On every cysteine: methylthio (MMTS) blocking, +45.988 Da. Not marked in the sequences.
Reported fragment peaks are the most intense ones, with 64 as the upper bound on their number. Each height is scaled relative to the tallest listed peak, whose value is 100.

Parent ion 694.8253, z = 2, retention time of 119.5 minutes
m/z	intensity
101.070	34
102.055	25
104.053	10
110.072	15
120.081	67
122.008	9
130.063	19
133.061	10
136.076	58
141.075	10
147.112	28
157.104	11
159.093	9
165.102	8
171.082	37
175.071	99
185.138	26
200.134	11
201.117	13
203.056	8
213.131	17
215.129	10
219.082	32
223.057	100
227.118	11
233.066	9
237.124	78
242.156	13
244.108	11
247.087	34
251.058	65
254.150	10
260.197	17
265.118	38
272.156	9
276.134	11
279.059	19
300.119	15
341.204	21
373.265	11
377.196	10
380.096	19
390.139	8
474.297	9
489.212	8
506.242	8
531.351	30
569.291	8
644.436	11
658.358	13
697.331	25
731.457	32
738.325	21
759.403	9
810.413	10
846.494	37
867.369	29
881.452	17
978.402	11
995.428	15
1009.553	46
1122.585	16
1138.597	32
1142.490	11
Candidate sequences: {"TCEYDSLGTLLK": 0.99}
PTMs: only the fixed ones; Formula: C59H97N13O21S2; Calculated monoisotopic mass: 1387.6363 Da; Precursor mass error: -0.2 ppm; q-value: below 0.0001; Source protein: UDP-glucose ceramide glucosyltransferase-like 1 (UGGT1, A0A8V1A016); Protein positions: 135-146; Measured neutral mass: 1387.636 Da; Residues whose order the peaks leave open: T1-C2, G8-L10
Interpreted peaks:
y1	147.112
y2	260.197
y5	531.351
y6	644.436
y7	731.457
y8	846.494
y9	1009.553
y10	1138.597
b3	380.096
a2	223.057
immonium E	102.055
immonium Y	136.076

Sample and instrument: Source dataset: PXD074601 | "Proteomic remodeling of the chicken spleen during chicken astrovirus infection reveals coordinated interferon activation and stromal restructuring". Species of origin: Gallus gallus. Sample conditions: strain: specific-pathogen-free White Leghorn; material: spleen; time: 4 days post-infection. Digestion protease: trypsin. The spectra were recorded on Q Exactive.